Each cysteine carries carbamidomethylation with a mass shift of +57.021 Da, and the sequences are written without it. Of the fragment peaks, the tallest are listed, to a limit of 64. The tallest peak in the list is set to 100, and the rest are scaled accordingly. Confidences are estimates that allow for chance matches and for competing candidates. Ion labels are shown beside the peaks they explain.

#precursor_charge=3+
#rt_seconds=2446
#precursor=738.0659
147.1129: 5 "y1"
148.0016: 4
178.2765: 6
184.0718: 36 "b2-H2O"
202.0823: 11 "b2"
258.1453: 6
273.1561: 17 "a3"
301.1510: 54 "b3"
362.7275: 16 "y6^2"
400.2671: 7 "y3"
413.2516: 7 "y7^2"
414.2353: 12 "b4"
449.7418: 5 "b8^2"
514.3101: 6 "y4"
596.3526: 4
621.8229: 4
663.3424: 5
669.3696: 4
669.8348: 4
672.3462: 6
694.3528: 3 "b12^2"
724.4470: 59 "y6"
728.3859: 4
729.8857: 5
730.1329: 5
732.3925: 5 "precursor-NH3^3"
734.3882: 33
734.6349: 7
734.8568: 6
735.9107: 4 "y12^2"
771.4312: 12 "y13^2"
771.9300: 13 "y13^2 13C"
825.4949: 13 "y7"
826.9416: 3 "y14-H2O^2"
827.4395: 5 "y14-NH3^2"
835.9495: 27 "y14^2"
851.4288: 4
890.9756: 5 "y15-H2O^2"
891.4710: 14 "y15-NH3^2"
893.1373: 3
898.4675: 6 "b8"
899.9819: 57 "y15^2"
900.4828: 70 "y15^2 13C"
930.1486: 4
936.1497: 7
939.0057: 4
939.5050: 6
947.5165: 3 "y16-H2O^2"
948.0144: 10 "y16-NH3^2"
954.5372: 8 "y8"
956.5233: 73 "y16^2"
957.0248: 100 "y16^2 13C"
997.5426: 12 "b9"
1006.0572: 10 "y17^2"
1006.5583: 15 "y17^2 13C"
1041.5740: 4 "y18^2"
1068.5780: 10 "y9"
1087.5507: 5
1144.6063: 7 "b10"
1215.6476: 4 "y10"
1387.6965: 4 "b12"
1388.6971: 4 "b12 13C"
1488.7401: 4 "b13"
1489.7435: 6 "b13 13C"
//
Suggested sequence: [+43.0058]-SAVLQEARVFNETPINPRK [90%]
Mass error: -0.1 ppm
Share of listed intensity explained: 85%
Residues whose order the peaks leave open: P14-I15, P17-R18

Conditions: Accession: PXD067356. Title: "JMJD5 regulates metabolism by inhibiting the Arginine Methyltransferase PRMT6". Species listed for the study: Homo sapiens and Mus musculus. Recorded for this sample: genotype: JMJD5 catalytically dead mutant. The protease used was trypsin. Instrument: Orbitrap Fusion Lumos, HCD.